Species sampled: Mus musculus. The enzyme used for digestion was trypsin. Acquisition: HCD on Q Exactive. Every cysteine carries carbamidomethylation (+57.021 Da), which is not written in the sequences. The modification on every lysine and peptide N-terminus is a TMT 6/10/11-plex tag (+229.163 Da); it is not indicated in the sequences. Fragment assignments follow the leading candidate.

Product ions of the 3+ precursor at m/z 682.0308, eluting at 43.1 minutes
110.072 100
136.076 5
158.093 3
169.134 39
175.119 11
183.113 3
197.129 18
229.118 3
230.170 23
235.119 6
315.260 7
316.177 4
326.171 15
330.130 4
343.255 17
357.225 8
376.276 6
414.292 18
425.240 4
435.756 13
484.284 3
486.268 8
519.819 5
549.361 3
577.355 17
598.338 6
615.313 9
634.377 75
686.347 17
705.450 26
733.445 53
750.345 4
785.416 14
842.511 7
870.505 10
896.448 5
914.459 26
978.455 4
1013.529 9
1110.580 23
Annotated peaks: H immonium at 110.072 | b4 at 634.377 | b5 at 733.445 | int(PV-28) at 169.134 | a5 at 705.450 | y8-64 at 914.459 | whole tag at 230.170 | y10-64 at 1110.580 | int(PV) at 197.129 | b2 at 414.292 | y6-64 at 686.347 | b3 at 577.355 | b1 at 343.255 | int(PVE) at 326.171 | y7-64 at 785.416 | b6^2 at 435.756 | y1 at 175.119 | b6 at 870.505 | y9-64 at 1013.529 | y5-64 at 615.313 | y3-64 at 357.225 | y4-64 at 486.268 | a1 at 315.260 | a6 at 842.511 | b9^2 at 598.338 | int(HP) at 235.119 | Y immonium at 136.076 | int(PVEV) at 425.240 | y8 at 978.455 | y6 at 750.345 | int(AEE) at 330.130 | y1-17 at 158.093 | int(VE) at 229.118 | a3 at 549.361 | b7^2 at 484.284
Rank 1: LAYGVHPVEVAEEVM(+15.99)R
Certainty: very strong
Other possibilities: none in contention
Mods: oxidation on M15
Elemental formula: C88[13C]4H147N22[15N]O27S
Precursor error: +2.1 ppm
Bond coverage: 11 of 15
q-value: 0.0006
Protein match: Dehydrogenase/reductase SDR family member 7C (Dhrs7c, Q8CHS7)
Residues: 248-263
Species: Mus musculus
Order not shown by the fragments: A11-M15